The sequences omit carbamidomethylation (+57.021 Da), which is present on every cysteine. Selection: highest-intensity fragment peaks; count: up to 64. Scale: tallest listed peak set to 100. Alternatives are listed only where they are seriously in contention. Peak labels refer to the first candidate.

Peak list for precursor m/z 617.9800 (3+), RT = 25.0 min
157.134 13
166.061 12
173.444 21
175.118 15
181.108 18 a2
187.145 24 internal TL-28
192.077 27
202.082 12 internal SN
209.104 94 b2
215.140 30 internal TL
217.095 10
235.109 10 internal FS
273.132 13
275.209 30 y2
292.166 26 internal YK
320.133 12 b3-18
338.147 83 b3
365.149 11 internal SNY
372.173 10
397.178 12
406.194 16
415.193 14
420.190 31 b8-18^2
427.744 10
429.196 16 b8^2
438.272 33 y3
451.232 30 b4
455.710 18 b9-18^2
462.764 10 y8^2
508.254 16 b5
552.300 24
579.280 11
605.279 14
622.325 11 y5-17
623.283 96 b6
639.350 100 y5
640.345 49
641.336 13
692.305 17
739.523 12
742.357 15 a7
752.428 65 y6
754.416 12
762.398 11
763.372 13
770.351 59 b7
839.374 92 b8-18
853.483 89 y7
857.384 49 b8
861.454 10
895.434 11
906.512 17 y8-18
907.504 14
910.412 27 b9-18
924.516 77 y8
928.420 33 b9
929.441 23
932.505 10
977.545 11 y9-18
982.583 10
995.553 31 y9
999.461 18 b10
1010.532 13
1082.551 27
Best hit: AHEIGDFSAATLSNYKK (prob. 0.99)
Mods: none
Precursor error: +1.0 ppm
Organism: Fusobacterium nucleatum
Measured neutral mass: 1850.918 Da
Order not fixed by the main ion series: A1-H2, S13-N14

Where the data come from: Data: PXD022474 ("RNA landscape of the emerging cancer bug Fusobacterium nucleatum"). The material is from Fusobacterium nucleatum subsp. nucleatum ATCC 23726. Sample conditions: strain: ATCC 23726. Proteins were proteolysed with trypsin. Data were collected with HCD fragmentation on Orbitrap Fusion.